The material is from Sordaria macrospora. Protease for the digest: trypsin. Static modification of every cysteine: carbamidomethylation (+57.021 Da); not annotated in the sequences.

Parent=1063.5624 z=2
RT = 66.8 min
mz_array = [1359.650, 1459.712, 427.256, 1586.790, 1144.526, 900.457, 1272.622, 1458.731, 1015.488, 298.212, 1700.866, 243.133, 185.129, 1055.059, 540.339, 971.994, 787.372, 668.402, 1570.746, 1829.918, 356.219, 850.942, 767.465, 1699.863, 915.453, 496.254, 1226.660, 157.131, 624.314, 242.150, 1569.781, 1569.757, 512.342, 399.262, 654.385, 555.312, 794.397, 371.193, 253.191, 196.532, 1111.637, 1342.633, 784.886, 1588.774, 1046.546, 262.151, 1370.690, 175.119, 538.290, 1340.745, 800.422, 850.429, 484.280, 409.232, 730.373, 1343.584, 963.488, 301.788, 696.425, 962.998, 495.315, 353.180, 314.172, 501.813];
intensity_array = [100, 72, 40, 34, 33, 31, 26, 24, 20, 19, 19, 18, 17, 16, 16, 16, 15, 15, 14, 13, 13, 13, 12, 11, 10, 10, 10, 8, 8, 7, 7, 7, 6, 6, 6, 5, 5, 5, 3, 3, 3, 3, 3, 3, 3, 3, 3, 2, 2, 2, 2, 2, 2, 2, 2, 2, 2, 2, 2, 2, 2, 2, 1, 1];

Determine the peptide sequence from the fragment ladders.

A precursor at m/z 1063.5624 with charge 2+ means a neutral mass of 2125.110 Da.

y series, read from the C-terminus, starting from water plus a proton (19.018):
y1 175.119: +156.101 = R
y2 262.151: +87.032 = S
y4 496.254: +234.103 = a gap (could be A + Y, or F + S, or H + P, in either order)
y5 624.314: +128.060 = Q
y6 787.372: +163.058 = Y
y7 900.457: +113.085 = L/I
y8 1015.488: +115.031 = D
y9 1144.526: +129.038 = E
y10 1272.622: +128.096 = K
y11 1359.650: +87.028 = S
y12 1458.731: +99.081 = V
y13 1586.790: +128.059 = Q
y14 1699.863: +113.073 = L/I
The last y ion falls 426.25 short of MH+, which corresponds to residues not identified by this step

b series, read from the N-terminus, starting from a proton (1.007):
b2 185.129: +184.122 = a gap (could be A + L/I, in either order)
b3 298.212: +113.083 = L/I
b4 427.256: +129.044 = E
b5 540.339: +113.083 = L/I
b6 668.402: +128.063 = Q
b7 767.465: +99.063 = V
b(n) 1111.637: +344.172 = residues not identified by this step
b(n) 1226.660: +115.023 = D

Partial sequence: (184.122 Da)LELQVSKEDLYQ(234.103 Da)SR. L stands for leucine or isoleucine, which have the same mass.

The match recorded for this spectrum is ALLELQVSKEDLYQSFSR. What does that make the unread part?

184.122 = AL (calculated 184.121)
234.103 = SF (calculated 234.100)
Its calculated mass is 2125.106 Da, and the precursor gives 2125.110.

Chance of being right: 0.99
Ion assignments:
- 157.13: a2
- 175.12: y1
- 185.13: b2
- 242.15: int(LQ)
- 243.13: int(LE)
- 262.15: y2
- 298.21: b3
- 353.18: int(ELQ-H2O)
- 356.22: int(LLE)
- 371.19: int(ELQ)
- 399.26: a4
- 427.26: b4
- 484.28: int(LELQ)
- 496.25: y4
- 512.34: a5
- 540.34: b5
- 624.31: y5
- 668.40: b6
- 767.47: b7
- 784.89: y13-H2O²⁺
- 787.37: y6
- 850.43: y14²⁺
- 850.94: b15-NH3²⁺
- 900.46: y7
- 1015.49: y8
- 1111.64: b10
- 1144.53: y9
- 1226.66: b11
- 1272.62: y10
- 1342.63: y11-NH3
- 1359.65: y11
- 1458.73: y12
- 1569.76: y13-NH3
- 1586.79: y13
- 1699.86: y14
- 1700.87: b15-NH3